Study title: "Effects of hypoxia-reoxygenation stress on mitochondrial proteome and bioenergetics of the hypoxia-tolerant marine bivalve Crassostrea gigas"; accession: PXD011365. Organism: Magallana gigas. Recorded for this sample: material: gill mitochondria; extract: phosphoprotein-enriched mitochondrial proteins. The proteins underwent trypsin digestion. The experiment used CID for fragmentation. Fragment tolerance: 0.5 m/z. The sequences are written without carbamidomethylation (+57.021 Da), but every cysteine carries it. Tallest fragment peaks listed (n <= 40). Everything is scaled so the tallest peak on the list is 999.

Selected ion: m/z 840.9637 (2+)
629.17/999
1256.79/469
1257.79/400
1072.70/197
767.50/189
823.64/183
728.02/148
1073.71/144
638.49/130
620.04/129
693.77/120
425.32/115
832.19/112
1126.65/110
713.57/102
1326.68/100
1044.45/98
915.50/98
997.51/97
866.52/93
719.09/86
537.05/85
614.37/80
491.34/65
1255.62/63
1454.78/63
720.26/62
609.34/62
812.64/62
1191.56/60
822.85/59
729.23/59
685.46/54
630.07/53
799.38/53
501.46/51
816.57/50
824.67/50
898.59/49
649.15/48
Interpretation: (-17.03)-QIAEPSPYVVLSLGPK, 99%
Modified residues: cyclisation to pyroglutamate on the N-terminus
Molecular formula: C79H125N17O23
Error: -0.3 ppm
Share of listed intensity explained: 60%
Backbone bonds with an ion: 7 of 15
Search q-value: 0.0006
Precursor neutral mass: 1679.913 Da
Residues the ladder does not order: Q1-A3, P5-S6, P7-Y8, S12-K16
What each peak is: y5 at 501.46 | y6 +L at 614.37 | y7 +V at 713.57 | y8 +V at 812.64 | y10 +PY at 1072.70 | y10++ at 537.05 | y12 +PS at 1256.79 | y12++ at 629.17 | y13++ +E at 693.77 | b4 at 425.32 | b6 +PS at 609.34 | y12-H2O++ at 620.04 | p-H2O++ at 832.19 | y10 13C at 1073.71 | y12 13C at 1257.79